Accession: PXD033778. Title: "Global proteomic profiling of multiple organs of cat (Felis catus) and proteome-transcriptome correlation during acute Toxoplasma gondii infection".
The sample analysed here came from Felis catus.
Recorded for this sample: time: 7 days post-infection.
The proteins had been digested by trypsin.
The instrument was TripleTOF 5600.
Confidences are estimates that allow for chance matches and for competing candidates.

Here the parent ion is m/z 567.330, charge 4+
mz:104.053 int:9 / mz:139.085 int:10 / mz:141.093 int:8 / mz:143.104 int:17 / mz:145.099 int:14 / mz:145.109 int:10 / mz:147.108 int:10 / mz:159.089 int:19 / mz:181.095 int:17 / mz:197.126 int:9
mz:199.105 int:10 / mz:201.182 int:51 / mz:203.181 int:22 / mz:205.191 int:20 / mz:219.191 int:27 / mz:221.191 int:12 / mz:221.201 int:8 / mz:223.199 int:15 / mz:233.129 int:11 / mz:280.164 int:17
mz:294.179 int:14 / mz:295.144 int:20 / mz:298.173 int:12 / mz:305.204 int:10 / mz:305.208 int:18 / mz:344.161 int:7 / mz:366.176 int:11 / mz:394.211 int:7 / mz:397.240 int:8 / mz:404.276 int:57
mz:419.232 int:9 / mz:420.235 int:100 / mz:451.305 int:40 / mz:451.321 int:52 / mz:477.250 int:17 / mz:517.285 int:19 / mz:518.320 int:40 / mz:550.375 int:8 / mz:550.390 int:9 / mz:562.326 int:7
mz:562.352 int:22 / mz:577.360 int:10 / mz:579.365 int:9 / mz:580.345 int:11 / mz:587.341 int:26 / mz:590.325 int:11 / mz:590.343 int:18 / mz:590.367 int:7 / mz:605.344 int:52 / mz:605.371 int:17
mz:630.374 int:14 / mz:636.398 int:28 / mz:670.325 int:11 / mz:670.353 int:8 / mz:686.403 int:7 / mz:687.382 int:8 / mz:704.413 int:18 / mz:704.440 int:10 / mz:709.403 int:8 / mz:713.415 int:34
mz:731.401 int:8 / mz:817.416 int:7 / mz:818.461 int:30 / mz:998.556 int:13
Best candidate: (itraq8)-VNSVNPTVVLTAMGQK(itraq8)
Reliability: 0.90
Mods: an iTRAQ 8-plex tag on the N-terminus and an iTRAQ 8-plex tag on K16
Elemental formula: C85[13C]14H172N26[15N]2O29S
Matched intensity: 37%
Cleavages seen: 8 of 15
Protein: Carbonyl reductase [NADPH] 2-like (A0ABI7Y459)
Location: 244-259
Fragment annotation: 404.276 [b1], 605.344 [b3], 451.321 [y1], 518.320 [b2], 818.461 [b5], 636.398 [y3], 587.341 [b3-H2O], 562.352 [y2-NH3], 305.208 [tag ion], 704.413 [b4], 280.164 [int PTV-H2O], 998.556 [b7-H2O], 298.173 [int PTV], 577.360 [a3], 579.365 [y2], 104.053 [imm M], 687.382 [b4-NH3], 397.240 [int PTVV], 686.403 [b4-H2O]